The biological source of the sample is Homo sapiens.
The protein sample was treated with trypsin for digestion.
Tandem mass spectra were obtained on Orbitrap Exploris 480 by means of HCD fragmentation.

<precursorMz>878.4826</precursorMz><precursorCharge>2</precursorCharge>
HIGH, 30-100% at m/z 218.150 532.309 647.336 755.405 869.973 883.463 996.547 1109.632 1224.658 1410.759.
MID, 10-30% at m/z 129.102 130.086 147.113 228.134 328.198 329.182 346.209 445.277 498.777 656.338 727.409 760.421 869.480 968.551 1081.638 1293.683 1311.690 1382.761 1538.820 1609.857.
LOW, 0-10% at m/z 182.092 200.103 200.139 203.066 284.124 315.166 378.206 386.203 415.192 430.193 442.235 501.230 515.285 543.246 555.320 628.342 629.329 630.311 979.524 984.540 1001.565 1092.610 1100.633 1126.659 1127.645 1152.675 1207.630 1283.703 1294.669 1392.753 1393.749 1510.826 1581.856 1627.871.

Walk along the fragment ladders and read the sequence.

The 2+ precursor ion, m/z 878.4826, has neutral mass 1754.951 Da.

Stepping through the y ions from the C-terminus, beginning from water plus a proton (19.018):
y1 147.113: +128.095 = K
y2 218.150: +71.037 = A
y3 346.209: +128.059 = Q
y4 445.277: +99.068 = V
y5 532.309: +87.032 = S
y6 647.336: +115.027 = possibly D
y7 760.421: +113.085 = L/I
y9 1001.565: +241.144 = a gap that could be L/I + Q
y10 1100.633: +99.068 = V
Last y ion to whole peptide (MH+): 655.32 = residues not identified by this step

From the N-terminus, the b series, with one proton (1.007) as its origin:
b? 415.192: +414.185 = residues not identified by this step
b? 656.338: +241.146 = a gap that could be L/I + Q
b? 755.405: +99.067 = V
b? 883.463: +128.058 = Q
b? 996.547: +113.084 = L/I
b? 1109.632: +113.085 = L/I
b? 1224.658: +115.026 = possibly D
b? 1311.690: +87.032 = S
b? 1410.759: +99.069 = V
b? 1538.820: +128.061 = Q
b? 1609.857: +71.037 = A
Difference between MH+ less water and the last b ion: 128.09 = K

From these steps alone: (414.185 Da)(241.146 Da)VQLL(115.026 Da)SVQAK. L = Leu or Ile.

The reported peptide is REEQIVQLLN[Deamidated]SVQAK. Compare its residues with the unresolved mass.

414.185 Da is REE, whose residues add up to 414.186.
241.146 Da is QI, whose residues add up to 241.143.
115.026 Da is N[Deamidated], whose residues add up to 115.027.
Total: 1754.953 Da calculated, 1754.951 Da from the precursor.

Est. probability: 99%
Peak assignments: [(1224.658, "b10"), (1109.632, "b9"), (532.309, "y5"), (647.336, "y6"), (996.547, "b8"), (883.463, "b7"), (218.150, "y2"), (755.405, "b6"), (1410.759, "b12"), (869.973, "prec-NH3²⁺"), (1311.690, "b11"), (346.209, "y3"), (129.102, "y1-H2O"), (1081.638, "a9"), (329.182, "y3-NH3"), (1382.761, "a12"), (147.113, "y1"), (1538.820, "b13"), (328.198, "y3-H2O"), (656.338, "b5"), (498.777, "b8²⁺"), (869.480, "prec-H2O²⁺"), (760.421, "y7"), (968.551, "a8"), (445.277, "y4"), (130.086, "y1-NH3"), (1609.857, "b14"), (1293.683, "b11-H2O"), (228.134, "int. VQ"), (727.409, "a6"), (442.235, "b7²⁺"), (628.342, "a5"), (1510.826, "a13"), (200.139, "y2-H2O"), (1001.565, "y9"), (415.192, "b3"), (1581.856, "y14-H2O"), (200.103, "int. QA"), (430.193, "int. N[Deamidated]SVQ"), (555.320, "b9²⁺"), (1100.633, "y10"), (984.540, "y9-NH3"), (1207.630, "b10-NH3"), (629.329, "y6-H2O"), (630.311, "y6-NH3"), (1092.610, "b9-NH3"), (1393.749, "b12-H2O+i"), (1294.669, "b11-NH3"), (315.166, "int. SVQ"), (1392.753, "b12-H2O"), (203.066, "int. N[Deamidated]S"), (979.524, "b8-NH3"), (1283.703, "a11"), (386.203, "int. SVQA"), (515.285, "y5-NH3")]